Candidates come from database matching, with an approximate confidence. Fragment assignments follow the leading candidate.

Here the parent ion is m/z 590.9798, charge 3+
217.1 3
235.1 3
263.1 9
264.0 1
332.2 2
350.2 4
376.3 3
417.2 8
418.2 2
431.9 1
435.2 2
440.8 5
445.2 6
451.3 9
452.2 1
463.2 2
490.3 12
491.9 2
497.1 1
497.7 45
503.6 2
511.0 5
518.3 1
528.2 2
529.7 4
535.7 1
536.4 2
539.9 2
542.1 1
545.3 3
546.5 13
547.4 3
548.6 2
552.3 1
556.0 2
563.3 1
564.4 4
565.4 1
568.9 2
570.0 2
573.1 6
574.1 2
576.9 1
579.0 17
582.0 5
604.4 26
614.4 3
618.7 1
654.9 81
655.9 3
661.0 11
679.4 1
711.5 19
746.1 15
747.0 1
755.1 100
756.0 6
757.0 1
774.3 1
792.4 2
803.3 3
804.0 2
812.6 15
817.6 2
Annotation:
y1+ +K(tmtpro) 451.3
y2+ +Y 614.4
y3++ +H 376.3
y4++ +E 440.8
y5++ +V 490.3
y7++ +DL 604.4
y8++ +T 654.9
y9++ +L 711.5
y10++ +S 755.1
y11++ +D 812.6
b2+ +FD 263.1
b3+ +S 350.2
b4+ +L 463.2
b5+ +T 564.4
b9++ 511.0
b10++ +H 579.0
b11++ +Y 661.0
y10-H2O++ 746.1
y10-H2O+++ 497.7
b4-H2O+ 445.2
a2+ 235.1
y1+ isotope 452.2
b5+ isotope 565.4
Peptide candidates: {"FDSLTDLVEHYK(tmtpro)": "high"}
Error: +0.9 ppm | Bonds covered: 10 of 11 | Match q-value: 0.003 | Taxon: Homo sapiens | Neutral mass: 1769.918 Da

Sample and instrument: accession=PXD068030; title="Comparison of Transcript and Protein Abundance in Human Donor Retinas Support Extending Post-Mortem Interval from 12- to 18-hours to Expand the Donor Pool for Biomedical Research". Sample: Homo sapiens. Conditions of this sample: material: retina (macular punch inferior to fovea); mixed in multiplex: post-mortem interval 12 h and 18 h, 7 donors; fraction: high pH fraction 23% acetonitrile. The enzyme used for digestion was trypsin. Instrument: Orbitrap Eclipse (fragmentation by CID). Expect fragment mass errors of up to 0.5 m/z.